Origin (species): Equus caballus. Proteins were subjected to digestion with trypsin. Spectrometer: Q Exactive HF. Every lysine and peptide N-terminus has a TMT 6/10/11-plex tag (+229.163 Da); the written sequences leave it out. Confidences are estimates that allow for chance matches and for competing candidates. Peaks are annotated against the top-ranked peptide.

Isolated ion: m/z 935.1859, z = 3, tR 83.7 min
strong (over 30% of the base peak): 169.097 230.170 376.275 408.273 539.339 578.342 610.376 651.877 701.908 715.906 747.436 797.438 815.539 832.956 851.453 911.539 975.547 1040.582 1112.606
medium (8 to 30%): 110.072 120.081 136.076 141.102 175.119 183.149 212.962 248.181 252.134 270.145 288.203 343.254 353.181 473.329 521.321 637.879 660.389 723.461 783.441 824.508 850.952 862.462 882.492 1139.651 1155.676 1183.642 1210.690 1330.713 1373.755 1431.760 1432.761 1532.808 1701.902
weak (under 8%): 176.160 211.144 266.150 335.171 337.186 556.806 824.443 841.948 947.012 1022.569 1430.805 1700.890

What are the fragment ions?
[(715.906, "b8^2"), (230.170, "intact tag"), (408.273, "b3^2"), (376.275, "y1"), (539.339, "y2"), (610.376, "y3"), (832.956, "b10^2"), (797.438, "b9^2"), (815.539, "b3"), (911.539, "y6"), (578.342, "b6^2"), (1040.582, "y7"), (651.877, "b7^2"), (723.461, "y4"), (1139.651, "y8"), (120.081, "imm. F"), (521.321, "b5^2"), (824.508, "y5"), (1210.690, "y9"), (136.076, "imm. Y"), (1373.755, "y10"), (343.254, "b1"), (1155.676, "b6"), (882.492, "b11^2"), (824.443, "b10-NH3^2"), (947.012, "b12^2"), (1430.805, "b8"), (1022.569, "y7-H2O")]

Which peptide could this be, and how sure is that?
LKDPENFQYAVESTLAYK [0.99]

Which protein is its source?
NAD(P)H dehydrogenase [quinone] 1 (NQO1, A0A9L0SG59), residues 79 to 96.

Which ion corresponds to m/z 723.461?
m/z 723.461 is y4: the last 4 residues (LAYK), charge 1+.